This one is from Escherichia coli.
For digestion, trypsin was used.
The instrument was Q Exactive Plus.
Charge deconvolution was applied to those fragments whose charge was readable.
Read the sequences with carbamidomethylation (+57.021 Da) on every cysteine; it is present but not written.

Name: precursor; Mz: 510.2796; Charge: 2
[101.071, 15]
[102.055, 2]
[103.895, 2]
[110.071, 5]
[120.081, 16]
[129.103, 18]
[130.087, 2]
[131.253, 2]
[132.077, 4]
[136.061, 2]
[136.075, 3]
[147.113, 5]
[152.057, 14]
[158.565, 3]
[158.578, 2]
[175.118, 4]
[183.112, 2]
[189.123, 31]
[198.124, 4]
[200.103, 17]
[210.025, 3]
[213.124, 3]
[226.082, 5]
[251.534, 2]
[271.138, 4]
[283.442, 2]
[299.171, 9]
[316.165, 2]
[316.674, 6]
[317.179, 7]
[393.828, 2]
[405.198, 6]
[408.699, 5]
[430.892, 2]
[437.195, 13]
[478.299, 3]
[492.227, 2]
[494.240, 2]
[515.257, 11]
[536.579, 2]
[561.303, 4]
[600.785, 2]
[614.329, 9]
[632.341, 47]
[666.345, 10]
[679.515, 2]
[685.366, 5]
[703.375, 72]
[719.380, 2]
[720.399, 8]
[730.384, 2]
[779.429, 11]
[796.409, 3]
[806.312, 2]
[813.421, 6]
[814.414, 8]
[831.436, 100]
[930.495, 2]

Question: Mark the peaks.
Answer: y2 189.123; b3 317.179; b5 561.303; b6 632.341; b6++ 316.674; b7 703.375; b8 831.436; b9 930.495; b2-H2O 198.124; b3-H2O 299.171; b6-H2O 614.329; b7-H2O 685.366; b8-H2O 813.421; b8-NH3 814.414; internal-AQ 200.103; internal-AAQ 271.138; internal-PFA 316.165; internal-PFAAQ 515.257; imm. Q 101.071; imm. F 120.081

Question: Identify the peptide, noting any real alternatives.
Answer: KSTPFAAQVA
Match probability: 99%
Not ruled out: none

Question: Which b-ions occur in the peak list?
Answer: b3, b5, b6, b7, b8 and b9.

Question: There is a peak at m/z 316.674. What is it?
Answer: m/z 316.674 corresponds to b6++, i.e. the first 6 residues (KSTPFA), charge 2+.

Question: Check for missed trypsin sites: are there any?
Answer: No cut occurred after K1, so the count is 1.

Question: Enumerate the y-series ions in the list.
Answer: y2.